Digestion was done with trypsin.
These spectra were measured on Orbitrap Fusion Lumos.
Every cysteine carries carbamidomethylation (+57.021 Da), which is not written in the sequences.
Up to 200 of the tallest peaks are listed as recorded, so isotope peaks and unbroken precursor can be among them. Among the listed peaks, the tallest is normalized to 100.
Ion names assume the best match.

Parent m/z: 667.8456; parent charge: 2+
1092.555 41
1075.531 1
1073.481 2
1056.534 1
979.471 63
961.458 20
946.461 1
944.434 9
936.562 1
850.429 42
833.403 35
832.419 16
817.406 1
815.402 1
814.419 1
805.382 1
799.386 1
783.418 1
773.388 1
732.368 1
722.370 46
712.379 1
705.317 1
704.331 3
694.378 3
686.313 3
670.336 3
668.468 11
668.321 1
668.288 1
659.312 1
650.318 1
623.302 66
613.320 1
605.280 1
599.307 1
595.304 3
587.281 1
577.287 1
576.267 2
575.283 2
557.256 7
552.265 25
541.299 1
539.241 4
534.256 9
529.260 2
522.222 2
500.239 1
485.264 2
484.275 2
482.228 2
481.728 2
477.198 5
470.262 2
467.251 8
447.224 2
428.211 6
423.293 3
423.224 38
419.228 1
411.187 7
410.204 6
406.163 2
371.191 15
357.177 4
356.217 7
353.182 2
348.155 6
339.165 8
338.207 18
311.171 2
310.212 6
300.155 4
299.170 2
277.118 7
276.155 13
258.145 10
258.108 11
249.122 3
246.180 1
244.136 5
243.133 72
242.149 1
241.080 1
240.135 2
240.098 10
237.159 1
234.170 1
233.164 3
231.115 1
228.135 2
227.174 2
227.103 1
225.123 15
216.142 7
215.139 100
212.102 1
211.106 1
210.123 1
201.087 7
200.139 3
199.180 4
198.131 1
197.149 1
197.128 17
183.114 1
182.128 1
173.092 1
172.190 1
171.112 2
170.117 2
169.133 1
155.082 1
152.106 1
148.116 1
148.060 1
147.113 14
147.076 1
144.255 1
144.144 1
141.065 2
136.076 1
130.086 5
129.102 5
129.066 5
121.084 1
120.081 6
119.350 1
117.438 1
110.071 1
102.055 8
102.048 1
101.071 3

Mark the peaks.
147.113 = y1 | 276.155 = y2 | 423.224 = y3 | 552.265 = y4 | 623.302 = y5 | 722.370 = y6 | 850.429 = y7 | 979.471 = y8 | 1092.555 = y9 | 243.133 = b2 | 356.217 = b3 | 485.264 = b4 | 613.320 = b5 | 712.379 = b6 | 783.418 = b7 | 129.102 = y1-18 | 130.086 = y1-17 | 258.145 = y2-18 | 534.256 = y4-18 | 832.419 = y7-18 | 833.403 = y7-17 | 961.458 = y8-18 | 481.728 = y8-17^2 | 1075.531 = y9-17 | 225.123 = b2-18 | 338.207 = b3-18 | 467.251 = b4-18 | 595.304 = b5-18 | 694.378 = b6-18 | 102.055 = a1 | 215.139 = a2 | 171.112 = internal VA | 173.092 = internal AE-28 | 199.180 = internal LL-28 | 200.139 = internal QV-28 | 201.087 = internal AE | 227.174 = internal LL | 228.135 = internal QV | 240.098 = internal EQ-18 | 249.122 = internal EF-28 | 258.108 = internal EQ | 277.118 = internal EF | 299.170 = internal QVA | 300.155 = internal VAE | 339.165 = internal EQV-18 | 348.155 = internal AEF | 353.182 = internal LEQ-18 | 357.177 = internal EQV | 371.191 = internal LEQ | 406.163 = internal EFE | 428.211 = internal EQVA | 447.224 = internal VAEF | 470.262 = internal LEQV | 477.198 = internal AEFE | 484.275 = internal LLEQ | 101.071 = immonium Q | 120.081 = immonium F | 121.084 = immonium F M+1 | 148.116 = y1 M+1 | 216.142 = a2 M+1 | 244.136 = b2 M+1 | 482.228 = y8-17^2 M+1

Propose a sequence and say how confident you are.
1) ELLEQVAEFEK - 0.99